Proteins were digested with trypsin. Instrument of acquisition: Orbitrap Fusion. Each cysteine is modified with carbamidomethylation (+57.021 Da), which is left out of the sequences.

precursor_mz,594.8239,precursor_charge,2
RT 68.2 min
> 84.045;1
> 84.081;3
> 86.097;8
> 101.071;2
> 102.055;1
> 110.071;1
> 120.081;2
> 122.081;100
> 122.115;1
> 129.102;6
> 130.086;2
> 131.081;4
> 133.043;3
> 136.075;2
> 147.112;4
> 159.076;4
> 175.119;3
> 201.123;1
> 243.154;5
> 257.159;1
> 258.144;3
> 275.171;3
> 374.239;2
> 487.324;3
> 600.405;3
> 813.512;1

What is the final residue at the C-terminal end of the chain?
Lysine [K].

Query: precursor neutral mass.
1187.633 Da. Working: subtract the proton mass 1.00728 from the m/z, then multiply by 2.

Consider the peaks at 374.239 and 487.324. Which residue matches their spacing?
The residue matching the gap of 113.085 is leucine or isoleucine (L/I), residue mass 113.084.

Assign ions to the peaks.
147.112 -> y1 +K, 275.171 -> y2 +Q, 374.239 -> y3 +V, 487.324 -> y4 +L, 600.405 -> y5 +L, 813.512 -> y7 +NV, 159.076 -> b2 +AS, 129.102 -> y1-18, 130.086 -> y1-17, 257.159 -> y2-18, 258.144 -> y2-17, 131.081 -> a2, 84.045 -> Imm-Q-17, 84.081 -> Imm-K-17, 86.097 -> Imm-L/I, 101.071 -> Imm-Q, 133.043 -> Imm-C(cam)

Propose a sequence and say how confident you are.
ASGCNVLLVQK (very strong, 99%)